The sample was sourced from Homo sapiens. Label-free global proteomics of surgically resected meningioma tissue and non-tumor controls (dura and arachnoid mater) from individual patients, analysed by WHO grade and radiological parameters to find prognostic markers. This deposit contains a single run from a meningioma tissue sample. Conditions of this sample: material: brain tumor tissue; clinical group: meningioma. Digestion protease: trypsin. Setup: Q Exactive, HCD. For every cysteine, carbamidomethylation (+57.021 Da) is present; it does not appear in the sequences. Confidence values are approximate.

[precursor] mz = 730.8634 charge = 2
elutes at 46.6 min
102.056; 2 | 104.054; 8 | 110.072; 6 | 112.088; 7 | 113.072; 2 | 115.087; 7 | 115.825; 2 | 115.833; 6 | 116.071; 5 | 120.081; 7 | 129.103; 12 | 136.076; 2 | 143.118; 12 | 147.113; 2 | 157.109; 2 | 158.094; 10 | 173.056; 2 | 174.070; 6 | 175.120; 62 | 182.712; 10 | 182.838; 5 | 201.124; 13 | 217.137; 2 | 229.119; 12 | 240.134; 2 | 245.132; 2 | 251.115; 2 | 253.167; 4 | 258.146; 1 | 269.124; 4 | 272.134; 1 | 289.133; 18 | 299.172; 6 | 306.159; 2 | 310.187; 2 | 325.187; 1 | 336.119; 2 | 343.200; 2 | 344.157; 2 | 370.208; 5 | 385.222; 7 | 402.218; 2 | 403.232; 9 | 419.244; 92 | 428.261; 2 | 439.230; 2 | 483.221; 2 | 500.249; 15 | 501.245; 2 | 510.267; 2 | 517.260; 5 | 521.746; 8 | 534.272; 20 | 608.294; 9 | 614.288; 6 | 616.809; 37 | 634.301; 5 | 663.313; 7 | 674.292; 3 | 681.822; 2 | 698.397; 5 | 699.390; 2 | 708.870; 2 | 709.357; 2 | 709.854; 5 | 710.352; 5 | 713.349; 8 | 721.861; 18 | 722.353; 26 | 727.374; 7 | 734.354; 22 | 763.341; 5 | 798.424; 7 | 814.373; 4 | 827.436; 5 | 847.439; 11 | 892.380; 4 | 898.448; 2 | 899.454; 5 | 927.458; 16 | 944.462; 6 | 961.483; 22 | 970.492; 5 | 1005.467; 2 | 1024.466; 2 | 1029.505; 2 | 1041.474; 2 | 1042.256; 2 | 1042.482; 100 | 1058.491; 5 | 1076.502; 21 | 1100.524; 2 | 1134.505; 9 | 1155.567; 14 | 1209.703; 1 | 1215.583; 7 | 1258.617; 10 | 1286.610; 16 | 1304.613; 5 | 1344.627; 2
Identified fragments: 175.120 y1 +R; 306.159 y2 +M; 419.244 y3 +I; 534.272 y4 +D; 663.313 y5 +E; 734.354 y6 +A; 847.439 y7 +L; 961.483 y8 +N; 1076.502 y9 +D; 616.809 y10^2 +R; 229.119 b2 +VE; 385.222 b3 +R; 500.249 b4 +D; 614.288 b5 +N; 727.374 b6 +L; 798.424 b7 +A; 927.458 b8 +E; 1042.482 b9 +D; 521.746 b9^2; 1155.567 b10 +I; 1286.610 b11 +M; 157.109 y1-H2O; 158.094 y1-NH3; 289.133 y2-NH3; 402.218 y3-NH3; 944.462 y8-NH3; 1058.491 y9-H2O; 1215.583 y10-NH3; 608.294 y10-NH3^2; 1344.627 y11-NH3; 483.221 b4-NH3; 709.357 b6-H2O; 710.352 b6-NH3; 1024.466 b9-H2O; 201.124 a2; 1258.617 a11; 721.861 parent-H2O^2; 722.353 parent-NH3^2; 217.137 internal-IM-CO; 245.132 internal-IM; 272.134 internal-RD; 299.172 internal-NLA; 102.056 Imm-E; 104.054 Imm-M; 112.088 Imm-R-NH3
Peptide matches:
1. VERDNLAEDIMR | 99%
Molecular formula: C59H101N19O22S | Explained intensity: 75% | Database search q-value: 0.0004 | Protein match: Vimentin (VIM, P08670) | Protein positions: 173-184 | Species: Homo sapiens | Peptide ends: one end was not made by the enzyme | Residues the ladder does not order: V1-E2